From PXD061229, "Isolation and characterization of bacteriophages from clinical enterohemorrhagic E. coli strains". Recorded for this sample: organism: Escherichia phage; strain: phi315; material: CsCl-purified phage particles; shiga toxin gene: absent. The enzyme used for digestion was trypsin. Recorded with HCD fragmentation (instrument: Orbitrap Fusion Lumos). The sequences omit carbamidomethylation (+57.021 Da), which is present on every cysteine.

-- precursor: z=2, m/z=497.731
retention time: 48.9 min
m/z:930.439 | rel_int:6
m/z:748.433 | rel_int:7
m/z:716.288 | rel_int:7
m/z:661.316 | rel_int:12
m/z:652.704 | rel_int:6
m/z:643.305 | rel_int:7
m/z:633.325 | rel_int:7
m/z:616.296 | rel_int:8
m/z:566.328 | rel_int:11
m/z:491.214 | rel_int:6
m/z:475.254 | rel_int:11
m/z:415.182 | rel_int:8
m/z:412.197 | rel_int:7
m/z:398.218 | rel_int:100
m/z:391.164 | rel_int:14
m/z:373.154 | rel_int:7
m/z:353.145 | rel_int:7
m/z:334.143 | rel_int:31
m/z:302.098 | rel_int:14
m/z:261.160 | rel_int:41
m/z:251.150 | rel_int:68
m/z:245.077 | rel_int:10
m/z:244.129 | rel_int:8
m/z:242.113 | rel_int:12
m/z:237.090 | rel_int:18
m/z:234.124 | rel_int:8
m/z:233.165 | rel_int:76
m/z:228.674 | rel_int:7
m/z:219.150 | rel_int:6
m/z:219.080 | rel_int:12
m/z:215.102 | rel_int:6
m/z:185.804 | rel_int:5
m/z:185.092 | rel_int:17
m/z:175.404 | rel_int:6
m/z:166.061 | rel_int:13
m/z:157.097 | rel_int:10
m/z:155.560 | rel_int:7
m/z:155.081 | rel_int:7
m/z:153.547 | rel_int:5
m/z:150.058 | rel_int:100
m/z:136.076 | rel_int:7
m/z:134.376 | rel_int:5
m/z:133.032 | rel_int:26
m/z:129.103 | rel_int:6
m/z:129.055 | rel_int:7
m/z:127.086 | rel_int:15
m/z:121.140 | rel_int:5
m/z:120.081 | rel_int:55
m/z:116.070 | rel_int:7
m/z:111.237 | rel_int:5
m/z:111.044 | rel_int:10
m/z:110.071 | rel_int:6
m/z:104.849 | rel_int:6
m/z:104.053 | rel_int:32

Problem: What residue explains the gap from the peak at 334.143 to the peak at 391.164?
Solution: Gap of 57.021 observed, consistent with residue mass 57.021 for glycine (G).

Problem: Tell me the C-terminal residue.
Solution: Methionine (M)

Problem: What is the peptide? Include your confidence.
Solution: IFVDEGPSM 0.99

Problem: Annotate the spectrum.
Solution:
| m/z | ion |
|---|---|
| 104.053 | immonium M |
| 120.081 | immonium F |
| 127.086 | GP-CO internal |
| 150.058 | y1 |
| 155.081 | GP internal |
| 157.097 | PS-CO internal |
| 185.092 | PS internal |
| 215.102 | VD internal |
| 219.080 | y2-H2O |
| 233.165 | a2 |
| 237.090 | y2 |
| 242.113 | GPS internal |
| 245.077 | DE internal |
| 261.160 | b2 |
| 302.098 | DEG internal |
| 334.143 | y3 |
| 373.154 | y4-H2O |
| 391.164 | y4 |
| 475.254 | b4 |
| 491.214 | FVDE internal |
| 633.325 | a6 |
| 643.305 | b6-H2O |
| 661.316 | b6 |
| 716.288 | y7-H2O |